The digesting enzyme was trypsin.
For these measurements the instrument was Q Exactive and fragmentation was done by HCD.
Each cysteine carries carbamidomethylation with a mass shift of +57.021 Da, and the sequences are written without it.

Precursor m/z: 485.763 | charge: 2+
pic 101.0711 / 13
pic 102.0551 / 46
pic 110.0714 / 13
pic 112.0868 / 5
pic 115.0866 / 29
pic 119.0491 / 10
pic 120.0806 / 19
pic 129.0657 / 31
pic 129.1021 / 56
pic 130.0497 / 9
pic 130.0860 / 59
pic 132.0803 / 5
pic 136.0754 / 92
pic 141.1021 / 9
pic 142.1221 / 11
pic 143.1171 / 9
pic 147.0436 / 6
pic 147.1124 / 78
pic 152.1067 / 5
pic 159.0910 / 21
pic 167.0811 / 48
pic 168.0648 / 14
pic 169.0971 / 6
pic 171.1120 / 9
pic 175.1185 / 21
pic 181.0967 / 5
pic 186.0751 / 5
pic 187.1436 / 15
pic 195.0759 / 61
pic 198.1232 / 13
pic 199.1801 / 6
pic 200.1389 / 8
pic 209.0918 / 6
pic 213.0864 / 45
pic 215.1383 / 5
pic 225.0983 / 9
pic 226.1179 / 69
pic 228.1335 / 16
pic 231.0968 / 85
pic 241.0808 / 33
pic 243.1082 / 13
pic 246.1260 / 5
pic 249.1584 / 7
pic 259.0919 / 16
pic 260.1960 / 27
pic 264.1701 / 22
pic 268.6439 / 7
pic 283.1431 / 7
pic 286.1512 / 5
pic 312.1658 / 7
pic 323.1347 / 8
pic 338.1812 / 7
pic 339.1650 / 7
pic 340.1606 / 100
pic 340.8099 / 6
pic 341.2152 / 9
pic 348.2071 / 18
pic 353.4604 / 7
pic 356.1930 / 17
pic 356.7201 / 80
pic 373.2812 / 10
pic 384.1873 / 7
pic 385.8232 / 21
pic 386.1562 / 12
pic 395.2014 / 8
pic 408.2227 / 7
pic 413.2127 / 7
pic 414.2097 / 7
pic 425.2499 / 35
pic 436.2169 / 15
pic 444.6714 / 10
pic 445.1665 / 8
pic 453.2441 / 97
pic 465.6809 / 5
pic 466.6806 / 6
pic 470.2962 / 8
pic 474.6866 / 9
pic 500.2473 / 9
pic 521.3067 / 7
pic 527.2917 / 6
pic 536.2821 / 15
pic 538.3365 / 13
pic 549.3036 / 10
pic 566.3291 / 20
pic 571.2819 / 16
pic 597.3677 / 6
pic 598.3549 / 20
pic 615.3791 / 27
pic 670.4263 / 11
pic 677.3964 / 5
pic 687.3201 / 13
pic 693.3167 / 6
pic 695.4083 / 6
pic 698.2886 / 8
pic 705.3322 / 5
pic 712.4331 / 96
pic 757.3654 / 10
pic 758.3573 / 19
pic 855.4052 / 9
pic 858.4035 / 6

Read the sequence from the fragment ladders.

The 2+ precursor at m/z 485.763 corresponds to a neutral mass of 969.511 Da.

y ions read from the C-terminal end; the starting point is water plus a proton (19.018):
y1 147.1124: +128.0946 = K
y2 260.1960: +113.0836 = L/I
y3 373.2812: +113.0852 = L/I
y5 615.3791: +242.0979 = a gap consistent with N + Q
y6 712.4331: +97.0540 = P
From the final y ion to the whole peptide (MH+): 258.09 = tentatively E + E

Together the steps give [258.09 Da]P[242.0979 Da]LLK, with each open stretch written as its mass. Mass does not tell L from I, so L stands for either.

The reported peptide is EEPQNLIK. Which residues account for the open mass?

258.09 = EE (calculated 258.085)
242.0979 = QN (calculated 242.102)
The peptide's calculated mass is 969.513 Da.

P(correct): 98%
Identified fragments: 147.1124 [y1]; 260.1960 [y2]; 373.2812 [y3]; 615.3791 [y5]; 712.4331 [y6]; 356.7201 [y6++]; 259.0919 [b2]; 129.1021 [y1-H2O]; 130.0860 [y1-NH3]; 470.2962 [y4-NH3]; 598.3549 [y5-NH3]; 695.4083 [y6-NH3]; 348.2071 [y6-NH3++]; 241.0808 [b2-H2O]; 693.3167 [b6-H2O]; 102.0551 [a1]; 231.0968 [a2]; 340.1606 [int. PQN]; 341.2152 [int. NLI]; 356.1930 [int. QNL]; 453.2441 [int. PQNL]; 566.3291 [int. PQNLI]; 101.0711 [Q immonium]